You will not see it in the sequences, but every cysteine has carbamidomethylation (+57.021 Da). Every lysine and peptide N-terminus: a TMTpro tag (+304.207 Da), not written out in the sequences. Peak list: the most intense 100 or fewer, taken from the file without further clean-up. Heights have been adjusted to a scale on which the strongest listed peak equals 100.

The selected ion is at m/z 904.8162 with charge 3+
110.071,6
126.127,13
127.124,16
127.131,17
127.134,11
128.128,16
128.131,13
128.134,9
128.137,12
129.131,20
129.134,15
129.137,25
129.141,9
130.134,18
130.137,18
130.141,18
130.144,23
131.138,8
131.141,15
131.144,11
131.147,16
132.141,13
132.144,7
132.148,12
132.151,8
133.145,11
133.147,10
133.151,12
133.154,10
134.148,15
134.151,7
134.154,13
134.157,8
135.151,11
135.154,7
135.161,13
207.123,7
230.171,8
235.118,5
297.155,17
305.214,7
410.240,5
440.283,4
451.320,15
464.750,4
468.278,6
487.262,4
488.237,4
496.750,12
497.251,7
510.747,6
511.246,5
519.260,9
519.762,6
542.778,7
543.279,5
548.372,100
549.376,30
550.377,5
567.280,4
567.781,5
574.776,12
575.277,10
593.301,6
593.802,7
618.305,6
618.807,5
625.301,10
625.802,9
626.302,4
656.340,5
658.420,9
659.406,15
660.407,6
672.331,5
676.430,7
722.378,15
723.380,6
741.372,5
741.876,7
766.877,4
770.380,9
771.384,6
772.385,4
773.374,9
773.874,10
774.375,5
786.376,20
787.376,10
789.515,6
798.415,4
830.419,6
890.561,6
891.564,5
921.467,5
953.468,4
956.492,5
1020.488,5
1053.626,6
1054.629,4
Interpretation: YGM[+15.9949]NPHQTPAQLYTLQPK as its M+1 isotope
Assignment confidence: likely, 75%
Lower-ranked matches: YGM[+15.9949]NPHQTPAQ[+0.9840]LYTLQPK (unlikely, 10%)
Either deamidation, or the instrument picked a heavier isotope.
Source protein: Bifunctional purine biosynthesis protein ATIC (ATIC, P31939) | Residues: 208-225 | Protein's organism: Homo sapiens
Fragment annotation for the leading candidate: H immonium at 110.071, reporter ion at 126.127, reporter ion at 127.124, reporter ion at 127.131, reporter ion at 127.134, reporter ion at 128.128, reporter ion at 128.131, reporter ion at 128.134, reporter ion at 128.137, reporter ion at 129.131, reporter ion at 129.134, reporter ion at 129.137, reporter ion at 129.141, reporter ion at 130.134, reporter ion at 130.137, reporter ion at 130.141, reporter ion at 130.144, reporter ion at 131.138, reporter ion at 131.141, reporter ion at 131.144, reporter ion at 131.147, reporter ion at 132.141, reporter ion at 132.144, reporter ion at 132.148, reporter ion at 132.151, reporter ion at 133.145, reporter ion at 133.147, reporter ion at 133.151, reporter ion at 133.154, reporter ion at 134.148, reporter ion at 134.151, reporter ion at 134.154, reporter ion at 134.157, reporter ion at 135.151, reporter ion at 135.154, reporter ion at 135.161, int. PH-28 at 207.123, int. PH at 235.118, int. PAQ at 297.155, intact tag at 305.214, int. PAQL at 410.240, a1 at 440.283, y1 at 451.320, b1 at 468.278, b6(2+) at 510.747, b6(2+)+i at 511.246, y2 at 548.372, y2+i at 549.376, y2+2i at 550.377, b7(2+) at 574.776, b7(2+)+i at 575.277, b8(2+) at 625.301, b8(2+)+i at 625.802, b8(2+)+2i at 626.302, y3-18 at 658.420, y3-17 at 659.406, y3-17+i at 660.407, b3 at 672.331, y3 at 676.430, b4-64 at 722.378, b4-64+i at 723.380, b11(2+) at 773.374, b11(2+)+i at 773.874, b11(2+)+2i at 774.375, b4 at 786.376, b4+i at 787.376, y4 at 789.515, y5 at 890.561, y5+i at 891.564, b6-64 at 956.492, b6 at 1020.488, y6 at 1053.626, y6+i at 1054.629

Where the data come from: Species sampled: Homo sapiens. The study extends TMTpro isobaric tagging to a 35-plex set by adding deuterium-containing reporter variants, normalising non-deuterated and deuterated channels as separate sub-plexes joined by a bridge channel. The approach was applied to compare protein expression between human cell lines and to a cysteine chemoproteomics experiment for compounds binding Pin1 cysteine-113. Recorded for this sample: material: cells. Digestion: trypsin. The data were collected using HCD fragmentation.